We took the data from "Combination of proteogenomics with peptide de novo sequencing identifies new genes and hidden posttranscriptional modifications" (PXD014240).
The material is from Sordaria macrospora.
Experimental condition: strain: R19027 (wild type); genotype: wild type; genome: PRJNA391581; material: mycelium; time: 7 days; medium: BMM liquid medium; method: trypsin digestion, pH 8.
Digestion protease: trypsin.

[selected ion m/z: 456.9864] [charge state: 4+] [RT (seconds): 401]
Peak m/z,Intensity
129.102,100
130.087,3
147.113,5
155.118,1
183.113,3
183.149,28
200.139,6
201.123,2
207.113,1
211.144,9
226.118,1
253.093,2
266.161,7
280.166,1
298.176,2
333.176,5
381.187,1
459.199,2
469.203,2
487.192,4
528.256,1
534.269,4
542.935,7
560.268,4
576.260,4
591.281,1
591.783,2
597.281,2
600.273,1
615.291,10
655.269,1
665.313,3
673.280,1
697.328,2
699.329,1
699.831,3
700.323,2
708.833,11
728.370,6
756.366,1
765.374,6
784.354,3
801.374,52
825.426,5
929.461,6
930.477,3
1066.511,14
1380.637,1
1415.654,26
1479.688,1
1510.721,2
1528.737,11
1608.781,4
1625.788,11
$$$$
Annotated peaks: 129.102 = y1-H2O+, 801.374 = y7+, 183.149 = internal PL-CO, 1415.654 = y12+, 1528.737 = y13+, 1625.788 = y14+, 211.144 = internal PL, 266.161 = internal HK, 200.139 = b2+, 929.461 = y8+, 147.113 = y1+, 333.176 = y3+, 576.260 = y5+, 487.192 = internal SFDH, 560.268 = internal PLSFD, 130.087 = y1-NH3+, 183.113 = b2-NH3+, 253.093 = internal DH, 298.176 = internal PLS, 1510.721 = y13-H2O+, 697.328 = internal PLSFDH, 469.203 = internal PQNE, 201.123 = internal LS, 655.269 = internal PQNEGE, 756.366 = y13-NH3++, 381.187 = internal DHK, 699.329 = y12-H2O++, 280.166 = b3-NH3+, 528.256 = internal FDHK, 591.281 = y10++, 226.118 = internal PQ
Matches:
1. AKPLSFDHKPQNEGEK, probability 99%
Formula: C80H125N23O26
Calculated monoisotopic mass: 1823.9166 Da
Matched intensity: 76%
Bond coverage: 9 of 15
Taxon: Sordaria macrospora
Precursor neutral mass: 1823.916 Da
Stretches of unproven order: A1-K2, S5-F6, D7-H8, P10-Q11, N12-E13, G14-E15